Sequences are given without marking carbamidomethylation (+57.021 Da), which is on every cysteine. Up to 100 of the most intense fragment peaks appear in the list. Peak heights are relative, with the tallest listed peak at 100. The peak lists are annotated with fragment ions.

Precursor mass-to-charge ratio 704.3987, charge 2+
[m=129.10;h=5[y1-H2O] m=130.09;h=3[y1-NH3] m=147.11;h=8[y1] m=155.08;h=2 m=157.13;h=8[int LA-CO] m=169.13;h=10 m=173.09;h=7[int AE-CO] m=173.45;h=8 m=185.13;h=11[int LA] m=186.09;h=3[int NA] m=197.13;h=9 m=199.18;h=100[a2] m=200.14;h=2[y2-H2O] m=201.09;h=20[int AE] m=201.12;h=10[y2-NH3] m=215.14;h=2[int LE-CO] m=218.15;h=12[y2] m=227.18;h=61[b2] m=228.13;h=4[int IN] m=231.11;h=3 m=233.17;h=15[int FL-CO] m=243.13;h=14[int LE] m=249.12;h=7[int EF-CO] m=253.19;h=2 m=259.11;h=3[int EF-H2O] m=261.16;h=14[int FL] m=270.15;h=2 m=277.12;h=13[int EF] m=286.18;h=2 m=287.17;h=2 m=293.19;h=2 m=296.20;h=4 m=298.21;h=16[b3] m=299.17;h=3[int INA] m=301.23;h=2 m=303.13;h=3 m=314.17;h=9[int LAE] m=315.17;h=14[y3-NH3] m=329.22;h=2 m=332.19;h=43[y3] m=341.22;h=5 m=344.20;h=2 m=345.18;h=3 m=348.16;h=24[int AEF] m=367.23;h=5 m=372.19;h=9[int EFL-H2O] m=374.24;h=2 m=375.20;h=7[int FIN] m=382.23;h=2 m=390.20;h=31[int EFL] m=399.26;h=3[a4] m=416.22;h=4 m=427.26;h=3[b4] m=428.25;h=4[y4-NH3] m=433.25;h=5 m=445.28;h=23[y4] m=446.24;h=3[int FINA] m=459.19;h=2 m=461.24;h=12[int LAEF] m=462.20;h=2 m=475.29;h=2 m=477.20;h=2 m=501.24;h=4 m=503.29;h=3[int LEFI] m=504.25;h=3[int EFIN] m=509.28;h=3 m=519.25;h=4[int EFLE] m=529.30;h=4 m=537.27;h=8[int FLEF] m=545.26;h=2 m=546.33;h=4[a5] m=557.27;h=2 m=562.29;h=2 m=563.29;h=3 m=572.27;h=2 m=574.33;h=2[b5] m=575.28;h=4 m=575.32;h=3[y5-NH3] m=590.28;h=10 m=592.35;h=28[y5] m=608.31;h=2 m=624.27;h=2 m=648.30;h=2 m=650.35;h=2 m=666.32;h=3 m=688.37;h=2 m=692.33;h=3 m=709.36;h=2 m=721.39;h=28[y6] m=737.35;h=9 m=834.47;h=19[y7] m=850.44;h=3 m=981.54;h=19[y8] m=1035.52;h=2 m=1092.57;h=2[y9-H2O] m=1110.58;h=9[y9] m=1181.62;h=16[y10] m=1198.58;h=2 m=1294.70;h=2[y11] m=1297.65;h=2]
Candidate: LLAEFLEFINAK [very high, 99%]
PTMs: none; Calculated monoisotopic mass: 1406.7810 Da; Precursor mass error: +1.3 ppm; Matched intensity: 80%; Backbone bonds with an ion: 11 of 11; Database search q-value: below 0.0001; Protein match: ParB/Sulfiredoxin domain-containing protein (HMPREF0397_1791, D5RF06); Location: 214-225; Taxon: Fusobacterium nucleatum; Residues the ladder does not order: none

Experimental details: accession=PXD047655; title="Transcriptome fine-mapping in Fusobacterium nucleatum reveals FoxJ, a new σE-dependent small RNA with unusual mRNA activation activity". Material from Fusobacterium nucleatum subsp. nucleatum ATCC 23726 was analysed. Conditions of this sample: strain: ATCC 23726; material: cells; genome: NZ_CP028109.1. The digesting enzyme was trypsin. MS2 spectra: HCD, acquired on Orbitrap Fusion.